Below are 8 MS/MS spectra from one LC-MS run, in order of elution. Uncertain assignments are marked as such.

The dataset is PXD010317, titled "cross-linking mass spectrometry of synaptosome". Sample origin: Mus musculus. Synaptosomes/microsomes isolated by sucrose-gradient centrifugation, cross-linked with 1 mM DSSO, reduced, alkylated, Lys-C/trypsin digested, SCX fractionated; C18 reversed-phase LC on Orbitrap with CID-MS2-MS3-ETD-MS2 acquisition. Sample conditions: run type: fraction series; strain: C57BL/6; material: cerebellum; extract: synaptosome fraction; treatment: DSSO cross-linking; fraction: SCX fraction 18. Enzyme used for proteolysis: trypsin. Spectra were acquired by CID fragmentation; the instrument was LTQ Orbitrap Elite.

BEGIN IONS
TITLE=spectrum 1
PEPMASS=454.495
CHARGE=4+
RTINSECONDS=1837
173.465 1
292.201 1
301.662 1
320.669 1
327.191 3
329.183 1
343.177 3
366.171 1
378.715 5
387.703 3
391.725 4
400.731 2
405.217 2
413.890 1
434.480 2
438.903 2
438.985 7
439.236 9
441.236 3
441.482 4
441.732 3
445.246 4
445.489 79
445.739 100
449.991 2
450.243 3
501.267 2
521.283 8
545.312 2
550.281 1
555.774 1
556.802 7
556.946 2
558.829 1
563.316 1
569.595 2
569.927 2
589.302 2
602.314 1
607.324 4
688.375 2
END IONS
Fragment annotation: no ion series assigned
Sequence: not identified

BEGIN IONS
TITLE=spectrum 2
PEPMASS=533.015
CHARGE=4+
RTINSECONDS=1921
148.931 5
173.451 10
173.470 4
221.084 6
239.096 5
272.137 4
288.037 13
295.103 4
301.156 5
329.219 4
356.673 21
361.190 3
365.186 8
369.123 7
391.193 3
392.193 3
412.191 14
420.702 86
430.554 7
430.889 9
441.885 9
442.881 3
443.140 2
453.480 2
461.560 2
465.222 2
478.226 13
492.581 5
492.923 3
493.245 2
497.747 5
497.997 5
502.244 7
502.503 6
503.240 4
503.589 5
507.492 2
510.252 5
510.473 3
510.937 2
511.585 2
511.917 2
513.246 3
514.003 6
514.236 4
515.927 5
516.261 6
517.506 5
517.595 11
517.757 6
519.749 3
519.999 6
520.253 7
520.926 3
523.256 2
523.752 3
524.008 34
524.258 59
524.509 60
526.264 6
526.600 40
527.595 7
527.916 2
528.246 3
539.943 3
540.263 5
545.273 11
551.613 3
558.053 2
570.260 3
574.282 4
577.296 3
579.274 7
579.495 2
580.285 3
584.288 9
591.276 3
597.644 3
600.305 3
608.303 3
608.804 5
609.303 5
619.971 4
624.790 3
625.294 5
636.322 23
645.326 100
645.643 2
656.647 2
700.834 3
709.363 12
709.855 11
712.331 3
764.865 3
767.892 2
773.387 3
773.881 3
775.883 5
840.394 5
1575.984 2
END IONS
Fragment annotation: y3 at 391.193 | y4 at 478.226 | y5 at 579.274 | y9^2 at 540.263 | y11^2 at 645.326 | y11^3 at 430.554 | y12^2 at 709.363 | y13^2 at 773.387 | y13^3 at 515.927 | y16^3 at 619.971 | b2 at 272.137 | b5 at 584.288 | b6 at 712.331 | b6^2 at 356.673 | b7 at 840.394 | b7^2 at 420.702 | b13^2 at 775.883 | b13^3 at 517.595 | b15^3 at 580.285 | b16^3 at 609.303 | y11-18^2 at 636.322 | y12-17^2 at 700.834 | y13-17^2 at 764.865 | b7-17^2 at 412.191 | y11^3 iso1 at 430.889 | y13^3 iso1 at 516.261 | y13^2 iso1 at 773.881
Sequence: DRPSQQQPLRN(deam)QTTSSER
Reliability: very likely
Alternatives: DRPSQQQPLRNQ(deam)TTSSER - long shot
Theoretical neutral mass: 2128.0257 Da
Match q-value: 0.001

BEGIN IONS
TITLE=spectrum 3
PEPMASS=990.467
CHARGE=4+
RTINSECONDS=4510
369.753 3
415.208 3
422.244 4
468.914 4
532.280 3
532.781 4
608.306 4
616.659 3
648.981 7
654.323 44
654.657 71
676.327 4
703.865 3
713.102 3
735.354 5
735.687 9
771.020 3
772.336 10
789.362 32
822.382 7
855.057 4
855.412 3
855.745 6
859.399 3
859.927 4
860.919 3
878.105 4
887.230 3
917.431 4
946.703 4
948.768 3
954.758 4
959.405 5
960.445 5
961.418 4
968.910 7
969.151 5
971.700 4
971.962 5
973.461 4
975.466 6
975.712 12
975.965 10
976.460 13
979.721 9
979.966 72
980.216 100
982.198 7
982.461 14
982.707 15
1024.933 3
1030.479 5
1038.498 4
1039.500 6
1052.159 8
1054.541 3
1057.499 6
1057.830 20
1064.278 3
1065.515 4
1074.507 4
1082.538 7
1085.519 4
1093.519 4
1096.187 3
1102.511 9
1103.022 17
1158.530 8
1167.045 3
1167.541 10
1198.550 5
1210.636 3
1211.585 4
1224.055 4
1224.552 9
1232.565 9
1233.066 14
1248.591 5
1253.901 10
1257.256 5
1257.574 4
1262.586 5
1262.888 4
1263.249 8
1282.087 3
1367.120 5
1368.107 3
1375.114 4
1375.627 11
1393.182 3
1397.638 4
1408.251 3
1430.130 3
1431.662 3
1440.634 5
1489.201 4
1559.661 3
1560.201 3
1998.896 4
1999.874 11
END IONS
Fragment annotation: y8^2 at 532.280 | y11^3 at 468.914 | y15^2 at 859.927 | y17^3 at 654.323 | y18^2 at 1038.498 | y20^2 at 1102.511 | y20^3 at 735.354 | y21^2 at 1167.045 | y22^2 at 1232.565 | y23^2 at 1282.087 | y23^3 at 855.057 | y25^2 at 1375.114 | y29^3 at 1057.499 | y34^3 at 1253.901 | b6 at 789.362 | b9 at 1082.538 | b18 at 1998.896 | y17-18^2 at 971.962 | y20-18^2 at 1093.519 | y21-17^2 at 1158.530 | y22-17^2 at 1224.055 | b6-17 at 772.336 | b9-17 at 1065.515 | a9 at 1054.541 | internal PPVQGE at 608.306 | y8^2 iso1 at 532.781 | y17^3 iso1 at 654.657 | y20^3 iso1 at 735.687 | y29^3 iso1 at 1057.830 | y20^2 iso1 at 1103.022 | y22-17^2 iso1 at 1224.552 | y22^2 iso1 at 1233.066 | y25^2 iso1 at 1375.627
Sequence: (carb)-RPQYSNPPVQGEVMEGADNQGAGEQGRPVRQNMYR
Reliability: long shot

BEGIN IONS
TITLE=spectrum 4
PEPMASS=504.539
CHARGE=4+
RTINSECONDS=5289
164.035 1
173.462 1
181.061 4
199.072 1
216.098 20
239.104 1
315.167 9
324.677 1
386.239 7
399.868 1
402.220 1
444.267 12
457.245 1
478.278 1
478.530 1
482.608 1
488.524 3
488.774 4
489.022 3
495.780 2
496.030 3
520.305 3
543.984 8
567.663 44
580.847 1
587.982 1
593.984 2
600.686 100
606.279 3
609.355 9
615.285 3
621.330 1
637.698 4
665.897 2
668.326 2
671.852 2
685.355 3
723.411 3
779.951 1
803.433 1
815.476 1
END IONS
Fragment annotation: y10^2 at 580.847 | y11^2 at 609.355 | y12^2 at 665.897 | y12^3 at 444.267 | y13^2 at 723.411 | y13^3 at 482.608 | y14^2 at 779.951 | y14^3 at 520.305 | y15^2 at 815.476 | y15^3 at 543.984 | y16^3 at 567.663 | y17^3 at 600.686 | b2 at 216.098 | b3 at 315.167 | b5 at 457.245 | b7 at 685.355 | b2-17 at 199.072 | b7-17 at 668.326
Sequence: SQVAALDLGYKPGVEAIRK
Reliability: very likely
Theoretical neutral mass: 2014.1211 Da
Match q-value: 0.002

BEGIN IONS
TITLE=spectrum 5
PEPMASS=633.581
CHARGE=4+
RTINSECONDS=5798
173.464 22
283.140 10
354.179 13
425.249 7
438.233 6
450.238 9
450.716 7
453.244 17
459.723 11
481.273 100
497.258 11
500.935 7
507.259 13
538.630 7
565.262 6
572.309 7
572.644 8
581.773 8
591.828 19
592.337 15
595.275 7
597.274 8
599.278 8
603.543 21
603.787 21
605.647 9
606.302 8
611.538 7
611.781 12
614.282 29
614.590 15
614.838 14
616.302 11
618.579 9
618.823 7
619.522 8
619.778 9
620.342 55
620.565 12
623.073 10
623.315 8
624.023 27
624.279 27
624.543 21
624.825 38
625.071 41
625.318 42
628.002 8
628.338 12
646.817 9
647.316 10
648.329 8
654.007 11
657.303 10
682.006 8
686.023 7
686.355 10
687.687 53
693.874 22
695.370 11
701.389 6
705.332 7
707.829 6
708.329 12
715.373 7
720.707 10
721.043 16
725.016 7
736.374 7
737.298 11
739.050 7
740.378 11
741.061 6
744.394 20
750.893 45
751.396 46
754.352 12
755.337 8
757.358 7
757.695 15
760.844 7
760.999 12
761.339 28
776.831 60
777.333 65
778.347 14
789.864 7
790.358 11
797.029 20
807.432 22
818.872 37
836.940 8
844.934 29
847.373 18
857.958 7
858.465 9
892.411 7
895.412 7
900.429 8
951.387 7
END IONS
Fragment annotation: y11^2 at 591.828 | y12^2 at 620.342 | y13^2 at 693.874 | y14^2 at 750.893 | y14^3 at 500.935 | y15^2 at 807.432 | y15^3 at 538.630 | y16^2 at 857.958 | y18^3 at 654.007 | y19^3 at 687.687 | y20^3 at 720.707 | y21^3 at 744.394 | b5 at 572.309 | b6 at 686.355 | b8^2 at 459.723 | b11^2 at 646.817 | b2-18 at 283.140 | b3-18 at 354.179 | b4-18 at 453.244 | b8-18 at 900.429 | b8-18^2 at 450.716 | b9-18^2 at 507.259 | b11^2 iso1 at 647.316 | y20^3 iso1 at 721.043 | y14^2 iso1 at 751.396 | y16^2 iso1 at 858.465
Sequence: EK(carb)AVTNMTLNFGPQHPAAHGVLR
Reliability: likely

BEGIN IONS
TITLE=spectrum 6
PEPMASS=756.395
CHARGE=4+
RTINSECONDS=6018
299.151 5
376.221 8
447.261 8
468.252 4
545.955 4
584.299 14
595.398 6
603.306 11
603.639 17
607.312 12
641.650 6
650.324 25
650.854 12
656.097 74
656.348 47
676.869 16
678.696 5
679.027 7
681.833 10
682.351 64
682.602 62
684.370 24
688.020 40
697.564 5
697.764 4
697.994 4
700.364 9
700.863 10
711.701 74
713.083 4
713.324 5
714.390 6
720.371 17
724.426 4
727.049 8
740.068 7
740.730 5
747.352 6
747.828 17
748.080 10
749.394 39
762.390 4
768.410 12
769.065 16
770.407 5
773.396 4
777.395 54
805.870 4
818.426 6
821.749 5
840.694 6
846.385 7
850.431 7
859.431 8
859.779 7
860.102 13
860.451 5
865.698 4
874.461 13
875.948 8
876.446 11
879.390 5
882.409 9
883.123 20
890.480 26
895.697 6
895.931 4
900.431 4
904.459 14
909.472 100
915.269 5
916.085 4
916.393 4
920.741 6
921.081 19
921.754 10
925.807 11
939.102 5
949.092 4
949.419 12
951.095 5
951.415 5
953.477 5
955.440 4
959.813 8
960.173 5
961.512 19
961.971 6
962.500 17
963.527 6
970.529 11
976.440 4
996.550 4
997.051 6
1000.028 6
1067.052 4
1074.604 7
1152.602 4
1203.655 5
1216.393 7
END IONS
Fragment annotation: no ion series assigned
Sequence: unknown

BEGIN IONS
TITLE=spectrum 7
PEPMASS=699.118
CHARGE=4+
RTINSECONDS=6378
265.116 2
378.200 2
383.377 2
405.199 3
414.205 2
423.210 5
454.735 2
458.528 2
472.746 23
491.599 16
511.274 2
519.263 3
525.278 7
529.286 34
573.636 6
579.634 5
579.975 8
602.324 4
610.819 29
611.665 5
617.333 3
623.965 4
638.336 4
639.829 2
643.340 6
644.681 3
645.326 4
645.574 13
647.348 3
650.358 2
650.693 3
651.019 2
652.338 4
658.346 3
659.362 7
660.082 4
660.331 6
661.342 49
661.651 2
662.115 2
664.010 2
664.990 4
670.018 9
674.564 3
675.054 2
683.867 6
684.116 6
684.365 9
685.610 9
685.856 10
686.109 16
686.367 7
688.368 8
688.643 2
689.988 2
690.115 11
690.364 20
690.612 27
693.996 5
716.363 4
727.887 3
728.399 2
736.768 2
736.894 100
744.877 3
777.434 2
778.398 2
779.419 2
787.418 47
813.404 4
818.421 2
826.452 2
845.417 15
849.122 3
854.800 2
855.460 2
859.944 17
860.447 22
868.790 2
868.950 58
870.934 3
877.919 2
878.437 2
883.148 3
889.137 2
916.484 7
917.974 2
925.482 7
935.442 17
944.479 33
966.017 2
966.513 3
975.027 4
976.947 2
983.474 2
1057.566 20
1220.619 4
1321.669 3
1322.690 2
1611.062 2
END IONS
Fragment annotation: no ion series assigned
Sequence: not identified

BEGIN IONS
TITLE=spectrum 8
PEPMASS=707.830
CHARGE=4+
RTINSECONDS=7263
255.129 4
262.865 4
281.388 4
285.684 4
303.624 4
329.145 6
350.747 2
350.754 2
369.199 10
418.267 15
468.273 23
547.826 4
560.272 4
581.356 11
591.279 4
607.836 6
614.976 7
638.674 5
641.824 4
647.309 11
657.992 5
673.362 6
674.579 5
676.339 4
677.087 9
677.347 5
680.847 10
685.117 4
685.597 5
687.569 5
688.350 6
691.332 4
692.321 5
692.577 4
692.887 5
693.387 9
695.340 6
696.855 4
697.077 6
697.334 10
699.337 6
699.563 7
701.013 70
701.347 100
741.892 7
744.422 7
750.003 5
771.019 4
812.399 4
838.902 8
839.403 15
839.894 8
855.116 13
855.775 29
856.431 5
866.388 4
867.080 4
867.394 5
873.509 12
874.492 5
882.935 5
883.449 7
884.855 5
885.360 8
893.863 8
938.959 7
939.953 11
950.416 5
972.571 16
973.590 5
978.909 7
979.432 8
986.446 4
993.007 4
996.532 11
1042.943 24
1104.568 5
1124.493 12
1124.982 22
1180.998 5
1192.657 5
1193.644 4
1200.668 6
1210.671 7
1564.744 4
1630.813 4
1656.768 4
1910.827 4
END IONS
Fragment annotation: no ion series assigned
Sequence: unknown